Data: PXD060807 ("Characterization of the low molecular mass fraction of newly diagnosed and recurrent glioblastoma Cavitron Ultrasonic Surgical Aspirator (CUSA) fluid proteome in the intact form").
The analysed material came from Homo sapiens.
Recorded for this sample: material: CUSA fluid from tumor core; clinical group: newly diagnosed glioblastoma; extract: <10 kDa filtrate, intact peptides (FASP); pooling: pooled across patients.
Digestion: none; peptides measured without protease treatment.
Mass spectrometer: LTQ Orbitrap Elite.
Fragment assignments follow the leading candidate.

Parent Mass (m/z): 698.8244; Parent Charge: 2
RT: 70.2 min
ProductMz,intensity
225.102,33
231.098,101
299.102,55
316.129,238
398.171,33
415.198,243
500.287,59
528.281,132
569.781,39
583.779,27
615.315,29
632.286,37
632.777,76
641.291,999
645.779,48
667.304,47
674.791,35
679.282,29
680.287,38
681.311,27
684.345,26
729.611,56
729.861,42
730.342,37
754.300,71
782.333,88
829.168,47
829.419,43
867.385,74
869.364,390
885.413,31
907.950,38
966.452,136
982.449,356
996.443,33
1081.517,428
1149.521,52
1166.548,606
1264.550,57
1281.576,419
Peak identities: b11++ at 641.291, b10+ at 1166.548, y10+ at 1081.517, b11+ at 1281.576, y8+ at 869.364, y9+ at 982.449, b3+ at 415.198, b2+ at 316.129, b4+ at 528.281, y2+ at 231.098, y7+ at 782.333, a4+ at 500.287, y6+ at 667.304, b11-H2O++ at 632.286, b6+ at 730.342, b8+ at 996.443, b5+ at 615.315, b10++ at 583.779
Candidate peptides:
#1 WEVISDEHGIDP - 99%
Mods: none; Elemental formula: C62H89N15O22; Mass error: +2.6 ppm; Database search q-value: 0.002; Measured neutral mass: 1395.634 Da